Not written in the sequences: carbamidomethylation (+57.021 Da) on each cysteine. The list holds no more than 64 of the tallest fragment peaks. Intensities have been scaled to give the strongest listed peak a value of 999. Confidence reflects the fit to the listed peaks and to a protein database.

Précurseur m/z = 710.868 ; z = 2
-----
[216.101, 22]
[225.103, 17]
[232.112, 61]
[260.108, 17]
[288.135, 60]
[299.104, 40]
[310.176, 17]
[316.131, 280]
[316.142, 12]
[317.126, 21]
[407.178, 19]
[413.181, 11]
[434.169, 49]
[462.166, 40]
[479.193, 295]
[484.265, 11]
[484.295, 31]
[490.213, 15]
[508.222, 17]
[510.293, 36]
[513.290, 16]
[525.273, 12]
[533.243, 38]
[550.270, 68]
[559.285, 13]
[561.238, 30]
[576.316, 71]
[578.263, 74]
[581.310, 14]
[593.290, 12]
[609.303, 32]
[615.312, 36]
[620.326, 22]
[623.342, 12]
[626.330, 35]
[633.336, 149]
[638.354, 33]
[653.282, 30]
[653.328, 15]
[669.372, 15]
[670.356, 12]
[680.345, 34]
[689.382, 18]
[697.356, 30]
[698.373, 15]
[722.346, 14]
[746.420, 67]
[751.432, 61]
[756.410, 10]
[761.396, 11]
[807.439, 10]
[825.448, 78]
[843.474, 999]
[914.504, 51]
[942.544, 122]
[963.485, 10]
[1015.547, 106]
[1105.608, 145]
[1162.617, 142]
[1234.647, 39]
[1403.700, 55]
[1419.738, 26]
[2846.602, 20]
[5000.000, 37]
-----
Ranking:
1) WEYVPLGPFNAK, near certain, 99%
Elemental formula: C70H97N15O17; Calculated monoisotopic mass: 1419.7187 Da; Backbone bonds with an ion: 7 of 11; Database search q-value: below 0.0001; Observed mass: 1419.721 Da; Stretches of unproven order: P8-K12
What each peak is: a2 (288.135), b2 (316.131), b3 (479.193), a4 (550.270), y5-NH3 (559.285), y5 (576.316), b4 (578.263), internal PLGPFN (626.330), y6 (633.336), y7 (746.420), y8 (843.474), y9 (942.544), y10 (1105.608), y11 (1234.647)
Apparently also in the isolation window: CVFTYIQSLYK (2+, m/z 711.36): b2 (260.108), y2 (310.176), b3 (407.178), b4 (508.222), y4 (510.293), y5 (638.354), y6 (751.432), y7 (914.504), y8 (1015.547), y9 (1162.617)

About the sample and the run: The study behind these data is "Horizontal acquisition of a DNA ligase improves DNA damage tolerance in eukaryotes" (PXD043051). The material is from Adineta vaga. Proteolytic enzyme: trypsin. Instrument | timsTOF Pro.